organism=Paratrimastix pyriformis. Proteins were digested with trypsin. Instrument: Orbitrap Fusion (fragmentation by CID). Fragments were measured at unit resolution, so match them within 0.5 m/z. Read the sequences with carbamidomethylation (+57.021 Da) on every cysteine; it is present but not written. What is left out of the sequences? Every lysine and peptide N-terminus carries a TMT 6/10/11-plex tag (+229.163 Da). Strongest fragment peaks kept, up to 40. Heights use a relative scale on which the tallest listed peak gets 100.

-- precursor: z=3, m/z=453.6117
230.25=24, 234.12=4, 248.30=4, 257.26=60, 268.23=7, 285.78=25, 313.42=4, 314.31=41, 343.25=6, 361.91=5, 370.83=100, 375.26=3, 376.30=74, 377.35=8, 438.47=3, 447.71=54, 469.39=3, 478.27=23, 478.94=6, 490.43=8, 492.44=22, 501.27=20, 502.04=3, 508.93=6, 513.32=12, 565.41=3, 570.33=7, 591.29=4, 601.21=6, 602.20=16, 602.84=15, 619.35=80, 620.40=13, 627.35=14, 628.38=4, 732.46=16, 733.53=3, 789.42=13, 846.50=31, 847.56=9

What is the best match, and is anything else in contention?
#1 IFELGGHK | 99%

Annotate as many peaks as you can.
y2(2+): 257.26
y3(2+): 285.78
y4(2+): 314.31
b1: 343.25
y5(2+): 370.83
y1: 376.30
y1 M+1: 377.35
prec-H2O(3+): 447.71
b2: 490.43
b7(2+): 492.44
y7(2+): 508.93
y2: 513.32
y3: 570.33
a3: 591.29
b3: 619.35
b3 M+1: 620.40
y4: 627.35
y4 M+1: 628.38
b4: 732.46
b4 M+1: 733.53
b5: 789.42
b6: 846.50
b6 M+1: 847.56

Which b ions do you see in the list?
b1, b2, b3, b4, b5, b6 and b7.